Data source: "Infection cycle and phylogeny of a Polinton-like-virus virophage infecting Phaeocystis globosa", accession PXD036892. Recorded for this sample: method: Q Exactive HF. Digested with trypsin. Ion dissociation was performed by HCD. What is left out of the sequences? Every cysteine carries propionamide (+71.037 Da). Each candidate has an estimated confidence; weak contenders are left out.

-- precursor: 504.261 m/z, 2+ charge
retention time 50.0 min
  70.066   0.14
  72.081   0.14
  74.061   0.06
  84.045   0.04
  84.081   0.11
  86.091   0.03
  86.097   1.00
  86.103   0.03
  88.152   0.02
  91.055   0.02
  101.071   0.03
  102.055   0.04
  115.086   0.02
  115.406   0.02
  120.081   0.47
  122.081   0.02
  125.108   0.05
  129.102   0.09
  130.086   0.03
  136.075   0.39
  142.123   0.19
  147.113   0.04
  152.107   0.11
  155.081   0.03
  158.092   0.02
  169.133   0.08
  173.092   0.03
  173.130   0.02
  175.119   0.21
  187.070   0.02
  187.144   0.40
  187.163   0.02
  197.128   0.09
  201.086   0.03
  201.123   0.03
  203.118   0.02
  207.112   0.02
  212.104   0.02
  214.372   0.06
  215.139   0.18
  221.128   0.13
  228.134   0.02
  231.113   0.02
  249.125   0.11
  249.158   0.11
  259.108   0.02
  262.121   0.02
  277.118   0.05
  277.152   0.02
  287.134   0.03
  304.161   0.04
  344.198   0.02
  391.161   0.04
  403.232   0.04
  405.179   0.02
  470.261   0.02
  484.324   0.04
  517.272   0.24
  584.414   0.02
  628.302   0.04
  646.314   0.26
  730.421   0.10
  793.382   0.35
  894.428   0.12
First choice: LTFENVER (99%)
Intensity explained: 67%
Cleavages seen: 7 of 7
Protein match: Ras-related protein Rab-11A (PANT1444_LOCUS3461, A0A7S0HF93)
Protein positions: 109-116
Neutral mass: 1006.507 Da
Annotated peaks: 72.08 [imm(V)], 74.06 [imm(T)], 84.05 [imm(E-H2O)], 86.10 [imm(L/I)], 102.06 [imm(E)], 120.08 [imm(F)], 158.09 [y1-NH3], 175.12 [y1], 187.14 [a2], 197.13 [b2-H2O], 215.14 [b2], 221.13 [TF-CO internal], 231.11 [TF-H2O internal], 249.13 [TF internal], 259.11 [FE-H2O internal], 277.12 [FE internal], 287.13 [y2-NH3], 304.16 [y2], 344.20 [b3-H2O], 391.16 [FEN internal], 403.23 [y3], 517.27 [y4], 628.30 [y5-H2O], 646.31 [y5], 793.38 [y6], 894.43 [y7]